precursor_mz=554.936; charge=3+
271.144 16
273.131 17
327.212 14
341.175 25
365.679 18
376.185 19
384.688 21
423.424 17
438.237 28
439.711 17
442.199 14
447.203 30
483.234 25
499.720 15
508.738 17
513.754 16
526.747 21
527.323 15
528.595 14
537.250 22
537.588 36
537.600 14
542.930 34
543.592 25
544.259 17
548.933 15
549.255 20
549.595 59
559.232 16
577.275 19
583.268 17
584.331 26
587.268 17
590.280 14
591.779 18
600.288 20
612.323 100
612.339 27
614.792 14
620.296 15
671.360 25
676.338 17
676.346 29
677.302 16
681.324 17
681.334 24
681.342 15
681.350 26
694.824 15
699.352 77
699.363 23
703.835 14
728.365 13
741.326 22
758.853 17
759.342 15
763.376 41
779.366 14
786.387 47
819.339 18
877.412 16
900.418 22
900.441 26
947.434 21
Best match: AVRGGGGGSSNSTHYQK
Probability correct: 0.99
Next best: none
PTMs: none
Formula: C67H107N25O25
Intensity explained: 40%
Bond coverage: 10 of 16
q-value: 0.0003
Observed mass: 1661.786 Da
Order not shown by the fragments: A1-R3, T13-H14
Labelled peaks: 438.237 y(3) +YQK, 676.338 y(5) +TH, 763.376 y(6) +S, 877.412 y(7) +N, 583.268 y(11)^2+, 327.212 b(3) +AVR, 612.323 b(8), 699.352 b(9) +S, 786.387 b(10) +S, 900.418 b(11) +N, 694.824 b(15)^2+, 758.853 b(16)^2+ +Q, 947.434 y(8)-NH3, 681.342 b(9)-H2O, 341.175 b(9)-H2O^2+, 384.688 b(10)-H2O^2+, 442.199 b(11)-NH3^2+, 584.331 a(8), 671.360 a(9), 548.933 precursor-H2O^3+, 549.255 precursor-NH3^3+

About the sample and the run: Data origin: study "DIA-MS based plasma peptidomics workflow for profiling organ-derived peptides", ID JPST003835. Sample origin: Mus musculus. Recorded for this sample: material: hippocampus; extract: endogenous peptide extract. Note that the peptides were measured with no protease digestion. Acquisition instrument: timsTOF HT.